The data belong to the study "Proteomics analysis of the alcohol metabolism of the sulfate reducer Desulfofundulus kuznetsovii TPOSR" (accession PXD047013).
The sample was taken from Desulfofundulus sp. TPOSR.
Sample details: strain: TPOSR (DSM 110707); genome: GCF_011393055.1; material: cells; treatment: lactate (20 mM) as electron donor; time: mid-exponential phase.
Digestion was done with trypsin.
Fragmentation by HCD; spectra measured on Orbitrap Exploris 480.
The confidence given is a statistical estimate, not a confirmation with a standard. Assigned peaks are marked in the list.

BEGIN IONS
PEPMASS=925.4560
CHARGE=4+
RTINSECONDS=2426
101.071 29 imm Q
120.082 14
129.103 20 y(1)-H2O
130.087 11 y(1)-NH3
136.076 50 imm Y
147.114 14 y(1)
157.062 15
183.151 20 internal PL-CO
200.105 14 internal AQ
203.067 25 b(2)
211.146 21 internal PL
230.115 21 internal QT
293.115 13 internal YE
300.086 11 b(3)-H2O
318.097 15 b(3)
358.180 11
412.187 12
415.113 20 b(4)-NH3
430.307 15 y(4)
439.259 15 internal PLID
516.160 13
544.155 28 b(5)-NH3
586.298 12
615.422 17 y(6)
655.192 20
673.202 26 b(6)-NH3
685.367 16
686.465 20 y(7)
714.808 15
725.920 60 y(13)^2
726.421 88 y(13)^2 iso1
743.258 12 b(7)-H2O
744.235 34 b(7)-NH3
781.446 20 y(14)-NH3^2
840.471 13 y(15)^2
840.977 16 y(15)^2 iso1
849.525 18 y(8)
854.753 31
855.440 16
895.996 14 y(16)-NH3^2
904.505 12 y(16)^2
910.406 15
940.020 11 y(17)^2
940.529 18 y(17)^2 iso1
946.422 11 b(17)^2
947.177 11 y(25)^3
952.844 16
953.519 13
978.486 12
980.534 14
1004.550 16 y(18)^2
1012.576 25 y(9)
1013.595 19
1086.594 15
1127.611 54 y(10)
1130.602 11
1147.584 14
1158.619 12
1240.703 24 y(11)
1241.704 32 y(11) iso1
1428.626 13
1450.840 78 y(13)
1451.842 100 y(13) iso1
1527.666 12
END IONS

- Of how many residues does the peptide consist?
  33 residues.

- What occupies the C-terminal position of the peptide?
  K (lysine).

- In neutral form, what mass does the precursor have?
  3697.795 Da. Working: subtract the proton mass 1.00728 from the m/z, then multiply by 4.

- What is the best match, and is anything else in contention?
  1) SDDNEEAVANRLDVYEAQTQPLIDYYAGKGLLK, probability 90%

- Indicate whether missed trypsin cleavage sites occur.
  The peptide has 2, after R11 and K29.

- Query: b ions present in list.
  b2, b3 and b17.